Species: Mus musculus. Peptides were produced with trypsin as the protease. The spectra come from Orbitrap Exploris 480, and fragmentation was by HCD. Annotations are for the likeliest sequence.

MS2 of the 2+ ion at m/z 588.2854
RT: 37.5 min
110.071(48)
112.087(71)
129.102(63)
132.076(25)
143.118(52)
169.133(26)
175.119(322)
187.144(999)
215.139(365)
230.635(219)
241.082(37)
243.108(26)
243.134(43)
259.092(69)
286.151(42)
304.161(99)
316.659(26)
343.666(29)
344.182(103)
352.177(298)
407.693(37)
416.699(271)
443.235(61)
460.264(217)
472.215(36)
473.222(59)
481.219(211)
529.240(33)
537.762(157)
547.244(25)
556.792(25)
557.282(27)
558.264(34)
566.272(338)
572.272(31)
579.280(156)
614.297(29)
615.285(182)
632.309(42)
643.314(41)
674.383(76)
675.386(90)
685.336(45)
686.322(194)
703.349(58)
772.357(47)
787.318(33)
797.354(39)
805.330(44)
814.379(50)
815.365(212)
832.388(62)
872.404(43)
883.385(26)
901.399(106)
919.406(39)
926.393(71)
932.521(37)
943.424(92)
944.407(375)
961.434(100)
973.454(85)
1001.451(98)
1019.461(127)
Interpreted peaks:
- y1, 175.12
- y2, 304.16
- y3, 460.26
- y5, 632.31
- y5(2+), 316.66
- y6, 703.35
- y6(2+), 352.18
- y7, 832.39
- y7(2+), 416.70
- y8, 961.43
- y8(2+), 481.22
- y9(2+), 537.76
- b2, 215.14
- b3, 344.18
- b4, 473.22
- b8, 872.40
- b9, 1001.45
- y2-H2O, 286.15
- y3-NH3, 443.24
- y4-H2O, 557.28
- y4-NH3, 558.26
- y5-H2O, 614.30
- y5-NH3, 615.29
- y6-H2O, 685.34
- y6-NH3, 686.32
- y6-NH3(2+), 343.67
- y7-H2O, 814.38
- y7-NH3, 815.37
- y7-H2O(2+), 407.69
- y8-H2O, 943.42
- y8-NH3, 944.41
- y8-H2O(2+), 472.22
- a2, 187.14
- a9, 973.45
- precursor-H2O(2+), 579.28
- int. EE-H2O, 241.08
- int. LE, 243.13
- int. EE, 259.09
- immonium R-NH3, 112.09
First choice: TLEEAGDRER (99%)
Molecular formula: C46H78N16O20 | Share of listed intensity explained: 76% | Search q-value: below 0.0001 | Measured neutral mass: 1174.556 Da | Order not shown by the fragments: G6-D7